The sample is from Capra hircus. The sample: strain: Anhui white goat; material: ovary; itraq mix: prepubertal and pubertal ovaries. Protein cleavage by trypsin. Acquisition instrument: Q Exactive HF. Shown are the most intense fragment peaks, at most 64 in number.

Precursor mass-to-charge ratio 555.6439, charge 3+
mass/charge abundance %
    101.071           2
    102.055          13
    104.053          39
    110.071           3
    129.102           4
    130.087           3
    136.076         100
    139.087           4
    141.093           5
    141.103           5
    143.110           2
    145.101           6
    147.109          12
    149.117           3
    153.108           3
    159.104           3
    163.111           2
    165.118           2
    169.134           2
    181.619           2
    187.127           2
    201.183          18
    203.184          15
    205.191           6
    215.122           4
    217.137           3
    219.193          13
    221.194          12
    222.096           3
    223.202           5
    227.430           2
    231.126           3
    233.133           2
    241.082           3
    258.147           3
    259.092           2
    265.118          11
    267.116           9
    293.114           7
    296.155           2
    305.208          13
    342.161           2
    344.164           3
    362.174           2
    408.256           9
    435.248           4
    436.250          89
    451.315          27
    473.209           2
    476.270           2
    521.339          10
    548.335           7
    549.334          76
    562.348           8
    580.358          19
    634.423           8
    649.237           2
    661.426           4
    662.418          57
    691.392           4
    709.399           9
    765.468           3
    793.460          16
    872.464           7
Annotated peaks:
  136.076 immonium Y
  436.250 b1
  549.334 b2
  662.418 b3
  104.053 immonium M
  451.315 y1
  580.358 y2
  793.460 b4
  102.055 immonium E
  305.208 intact tag
  265.118 int(YE-CO)
  521.339 a2
  408.256 a1
  709.399 y3
  562.348 y2-H2O
  634.423 a3
  293.114 int(YE)
  872.464 y4
  691.392 y3-H2O
  241.082 int(EE-H2O)
  765.468 a4
  259.092 int(EE)
Proposed sequence: [+304.2054]-MILMYEEK[+304.2054]
Confidence: 99%
Next best: none found
Elemental formula: C61[13C]14H125N15[15N]2O20S2; Share of listed intensity explained: 73%; Precursor neutral mass: 1663.910 Da